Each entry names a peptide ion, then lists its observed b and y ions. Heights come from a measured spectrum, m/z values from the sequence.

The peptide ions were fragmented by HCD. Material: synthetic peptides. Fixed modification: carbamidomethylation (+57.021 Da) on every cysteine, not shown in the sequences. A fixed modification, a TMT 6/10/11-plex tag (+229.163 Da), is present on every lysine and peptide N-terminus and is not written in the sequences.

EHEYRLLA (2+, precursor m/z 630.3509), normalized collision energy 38
203.139/122 <y2>
359.213/652 <b1>
394.692/143 <b4^2+>
472.324/204 <y4>
472.743/999 <b5^2+>
496.272/469 <b2>
529.285/408 <b6^2+>
585.827/387 <b7^2+>
625.314/693 <b3>
635.388/856 <y5>
764.430/204 <y6>
788.378/265 <b4>
901.489/816 <y7>

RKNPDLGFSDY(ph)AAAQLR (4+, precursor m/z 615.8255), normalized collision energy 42
175.119/969 <y1>
288.203/210 <y2>
357.222/629 <b5^3+>
394.917/80 <b6^3+>
413.924/150 <b7^3+>
416.262/350 <y3>
429.290/140 <b3^2+>
462.947/70 <b8^3+>
487.299/909 <y4>
491.957/60 <b9^3+>
530.300/529 <b10^3+>
535.330/999 <b5^2+>
558.336/989 <y5>
591.872/140 <b6^2+>
611.310/140 <b11^3+>
620.382/619 <b7^2+>
629.373/629 <y6>
693.917/180 <b8^2+>
737.433/100 <b9^2+>
794.946/919 <b10^2+>
872.403/200 <y7>
916.461/60 <b11^2+>
987.430/60 <y8>

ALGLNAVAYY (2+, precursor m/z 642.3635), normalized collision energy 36
182.081/60 <y1>
301.207/40 <b1>
345.145/120 <y2>
414.291/70 <b2>
471.313/190 <b3>
584.397/220 <b4>
698.440/679 <b5>
769.477/999 <b6>
868.545/330 <b7>
939.582/260 <b8>

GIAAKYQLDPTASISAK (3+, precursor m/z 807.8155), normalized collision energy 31
287.192/20 <b1>
376.276/50 <y1>
400.276/30 <b2>
447.313/40 <y2>
450.308/30 <b5^2+>
471.313/10 <b3>
502.303/20 <y8^2+>
531.839/30 <b6^2+>
534.345/110 <y3>
542.350/10 <b4>
595.869/130 <b7^2+>
647.429/30 <y4>
652.411/90 <b8^2+>
709.924/999 <b9^2+>
734.461/60 <y5>
758.450/10 <b10^2+>
805.498/30 <y6>
808.974/40 <b11^2+>
844.493/30 <b12^2+>
888.009/30 <b13^2+>
906.546/20 <y7>
944.551/10 <b14^2+>
1003.599/250 <y8>
1011.585/10 <y15^2+>
1118.625/20 <y9>

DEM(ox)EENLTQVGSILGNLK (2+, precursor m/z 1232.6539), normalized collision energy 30
345.197/330 <b1>
376.276/669 <y1>
474.240/230 <b2>
489.360/290 <y2>
603.403/200 <y3>
621.275/70 <b3>
660.424/709 <y4>
750.318/190 <b4>
773.508/549 <y5>
879.360/200 <b5>
886.592/180 <y6>
973.624/180 <y7>
993.403/200 <b6>
1030.646/999 <y8>
1106.487/300 <b7>
1129.714/430 <y9>
1207.535/190 <b8>
1257.773/260 <y10>
1335.594/180 <b9>
1358.820/310 <y11>
1434.662/270 <b10>
1471.905/90 <y12>
1578.715/50 <b12>
1585.948/100 <y13>
1691.800/50 <b13>
1714.990/50 <y14>
1804.884/60 <b14>

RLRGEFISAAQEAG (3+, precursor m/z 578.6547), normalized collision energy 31
147.076/270 <y2>
276.119/40 <y3>
404.178/10 <y4>
421.264/20 <b5^2+>
494.798/10 <b6^2+>
551.340/30 <b7^2+>
594.856/60 <b8^2+>
630.375/370 <b9^2+>
665.893/849 <b10^2+>
729.923/999 <b11^2+>
794.444/649 <b12^2+>

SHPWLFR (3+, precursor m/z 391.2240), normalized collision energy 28
175.119/110 <y1>
227.634/100 <b2^2+>
317.202/430 <b1>
322.187/140 <y2>
359.705/989 <y5^2+>
369.200/60 <b4^2+>
425.742/40 <b5^2+>
435.271/779 <y3>
454.261/999 <b2>
621.351/869 <y4>
718.404/220 <y5>

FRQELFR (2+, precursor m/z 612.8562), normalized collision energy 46
175.119/999 <y1>
322.187/110 <y2>
377.239/180 <b1>
395.724/190 <b4^2+>
435.271/180 <y3>
452.266/30 <b5^2+>
525.800/20 <b6^2+>
533.340/200 <b2>
564.314/60 <y4>
661.398/40 <b3>
692.373/120 <y5>
790.441/120 <b4>
903.525/30 <b5>